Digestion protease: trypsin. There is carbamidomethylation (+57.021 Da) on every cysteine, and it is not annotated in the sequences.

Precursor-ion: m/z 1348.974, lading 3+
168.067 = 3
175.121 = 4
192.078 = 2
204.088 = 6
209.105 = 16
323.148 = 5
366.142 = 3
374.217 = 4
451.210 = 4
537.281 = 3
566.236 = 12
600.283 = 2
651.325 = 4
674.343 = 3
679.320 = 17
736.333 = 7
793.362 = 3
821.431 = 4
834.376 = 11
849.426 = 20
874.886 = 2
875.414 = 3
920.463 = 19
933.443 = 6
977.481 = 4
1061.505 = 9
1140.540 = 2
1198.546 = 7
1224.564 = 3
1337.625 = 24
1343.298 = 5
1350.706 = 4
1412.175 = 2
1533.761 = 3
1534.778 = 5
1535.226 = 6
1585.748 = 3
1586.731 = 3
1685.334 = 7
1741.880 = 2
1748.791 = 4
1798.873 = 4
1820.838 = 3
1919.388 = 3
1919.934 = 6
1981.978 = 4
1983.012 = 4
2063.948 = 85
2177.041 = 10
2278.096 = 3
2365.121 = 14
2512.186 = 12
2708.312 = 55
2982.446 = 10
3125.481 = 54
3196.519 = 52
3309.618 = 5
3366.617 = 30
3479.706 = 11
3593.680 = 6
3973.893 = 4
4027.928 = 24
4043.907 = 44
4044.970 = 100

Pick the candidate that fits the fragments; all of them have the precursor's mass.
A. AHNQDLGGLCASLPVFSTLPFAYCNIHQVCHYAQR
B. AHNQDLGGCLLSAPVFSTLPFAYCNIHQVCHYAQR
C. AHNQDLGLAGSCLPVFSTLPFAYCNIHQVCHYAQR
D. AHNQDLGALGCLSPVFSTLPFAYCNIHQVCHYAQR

Choice C, AHNQDLGLAGSCLPVFSTLPFAYCNIHQVCHYAQR. b and y ion matches: 31 for A, 30 for B, 36 for C and 33 for D.

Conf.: confident
Labelled peaks: {"y16": 2063.948, "y22": 2708.312, "y26": 3125.481, "y27": 3196.519, "y29": 3366.617, "b13": 1337.625, "b8": 849.426, "b9": 920.463, "b6": 679.320, "b2": 209.105, "y19": 2365.121, "y20": 2512.186, "b5": 566.236, "y30": 3479.706, "y6": 834.376, "y17": 2177.041, "y8": 1061.505, "y9": 1198.546, "b7": 736.333, "y7": 933.443, "prec-NH3³⁺": 1343.298, "y28": 3309.618, "b3": 323.148, "b4": 451.210, "y13": 1748.791, "y1": 175.121, "b19": 1981.978, "b10": 977.481, "a8": 821.431, "y3": 374.217, "a6": 651.325, "y34": 3973.893, "y4": 537.281, "y18": 2278.096, "y5": 674.343, "b12": 1224.564, "b15": 1533.761, "y12²⁺": 793.362, "y13²⁺": 874.886}